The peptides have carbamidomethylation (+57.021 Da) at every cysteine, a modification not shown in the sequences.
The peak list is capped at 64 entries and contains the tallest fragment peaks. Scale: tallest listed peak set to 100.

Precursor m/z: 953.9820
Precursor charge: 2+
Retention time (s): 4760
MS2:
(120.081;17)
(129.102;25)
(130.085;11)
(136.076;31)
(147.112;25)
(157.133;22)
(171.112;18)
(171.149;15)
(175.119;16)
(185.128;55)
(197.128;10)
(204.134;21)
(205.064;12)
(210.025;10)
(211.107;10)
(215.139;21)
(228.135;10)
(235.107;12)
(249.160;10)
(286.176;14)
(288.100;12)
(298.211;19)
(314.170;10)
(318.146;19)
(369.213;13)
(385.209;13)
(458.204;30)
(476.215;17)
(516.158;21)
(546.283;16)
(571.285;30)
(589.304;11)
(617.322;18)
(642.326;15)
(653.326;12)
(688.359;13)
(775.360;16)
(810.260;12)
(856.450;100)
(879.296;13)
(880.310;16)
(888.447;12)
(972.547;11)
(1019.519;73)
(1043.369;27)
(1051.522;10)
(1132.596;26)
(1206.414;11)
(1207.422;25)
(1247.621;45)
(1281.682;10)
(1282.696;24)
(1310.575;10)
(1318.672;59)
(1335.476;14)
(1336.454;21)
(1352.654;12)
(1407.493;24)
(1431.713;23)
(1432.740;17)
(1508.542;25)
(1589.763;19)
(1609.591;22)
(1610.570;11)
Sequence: AVM(+15.99)GTLADIYPAAADQVGK (secure)
Formula: C83H135N21O28S | Calculated mass: 1905.9506 Da | Explained intensity: 59% | Neutral mass: 1905.949 Da | Order taken from the database: A1-V2, G4-T5, P11-A12, D15-V17
Matched peaks: y9 (856.450); y10 (1019.519); y13 (1318.672); int. LA (185.128); y12 (1247.621); Y immonium (136.076); b6-H2O (571.285); b5-H2O (458.204); y11 (1132.596); y1 (147.112); y1-H2O (129.102); int. LA-CO (157.133); y2 (204.134); int. TL (215.139); b3 (318.146); y6 (617.322); b2 (171.112); b5 (476.215); y5 (546.283); b8 (775.360); b7-H2O (642.326); y3-NH3 (286.176); y7 (688.359); b9 (888.447); int. M(+15.99)G (205.064); b6 (589.304); y1-NH3 (130.085); b10 (1051.522); int. TL-H2O (197.128); int. QV (228.135)

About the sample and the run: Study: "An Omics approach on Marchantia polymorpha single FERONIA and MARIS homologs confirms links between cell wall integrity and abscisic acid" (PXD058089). The sample material stems from Marchantia polymorpha. For digestion, trypsin was used. Instrument used: Q Exactive Plus. Fragmentation used: HCD.